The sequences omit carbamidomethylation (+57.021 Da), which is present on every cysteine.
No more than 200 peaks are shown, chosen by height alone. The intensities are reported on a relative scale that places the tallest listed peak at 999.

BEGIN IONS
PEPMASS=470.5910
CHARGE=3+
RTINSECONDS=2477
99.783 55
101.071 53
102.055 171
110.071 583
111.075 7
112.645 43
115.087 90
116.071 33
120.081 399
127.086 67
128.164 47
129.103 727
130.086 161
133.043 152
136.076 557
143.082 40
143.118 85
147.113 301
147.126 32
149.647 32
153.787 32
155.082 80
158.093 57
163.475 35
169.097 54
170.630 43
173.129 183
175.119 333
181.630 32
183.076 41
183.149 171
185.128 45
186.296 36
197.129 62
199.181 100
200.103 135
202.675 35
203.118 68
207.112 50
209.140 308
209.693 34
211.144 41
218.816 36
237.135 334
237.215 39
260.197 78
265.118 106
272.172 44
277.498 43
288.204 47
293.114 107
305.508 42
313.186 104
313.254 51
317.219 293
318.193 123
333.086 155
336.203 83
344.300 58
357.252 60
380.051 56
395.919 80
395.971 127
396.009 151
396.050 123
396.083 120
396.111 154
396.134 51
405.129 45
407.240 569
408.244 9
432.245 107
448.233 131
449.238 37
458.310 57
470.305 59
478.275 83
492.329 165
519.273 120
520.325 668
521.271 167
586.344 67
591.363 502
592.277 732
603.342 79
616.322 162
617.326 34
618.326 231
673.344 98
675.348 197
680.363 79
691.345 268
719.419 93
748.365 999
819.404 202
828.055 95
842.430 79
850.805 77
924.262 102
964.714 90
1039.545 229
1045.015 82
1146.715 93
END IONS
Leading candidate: HVVAIAAGVCDGLK
Conf.: very high, 99%
PTMs: only the fixed ones | Formula: C61H104N18O18S | Monoisotopic mass: 1408.7497 Da | Error: +1.1 ppm | Backbone bonds with an ion: 12 of 13 | From protein: glycerol-3-phosphate dehydrogenase (NAD(+)) (c4805_g2_i1, A0A146MJC6) | Organism: Schistosoma mansoni | Measured neutral mass: 1408.751 Da
Assigned peaks: 110.071 immonium H, 111.075 immonium H M+1, 115.087 int AA-CO, 129.103 y1-H2O, 130.086 y1-NH3, 133.043 immonium C(cam), 143.082 int AA, 147.113 y1, 185.128 int AI, 200.103 int AAG, 209.140 a2, 237.135 b2, 260.197 y2, 313.186 int IAAG, 317.219 y3, 318.193 b3-H2O, 333.086 int CDG, 336.203 b3, 407.240 b4, 408.244 b4 M+1, 432.245 y4, 492.329 a5, 520.325 b5, 591.363 b6, 592.277 y5, 691.345 y6, 719.419 b8, 748.365 y7, 819.404 y8

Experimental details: The sample was taken from Schistosoma mansoni. Sample conditions: material: esophageal fragment; time: adult, 45 days after mouse infection. Protein digestion was performed with trypsin.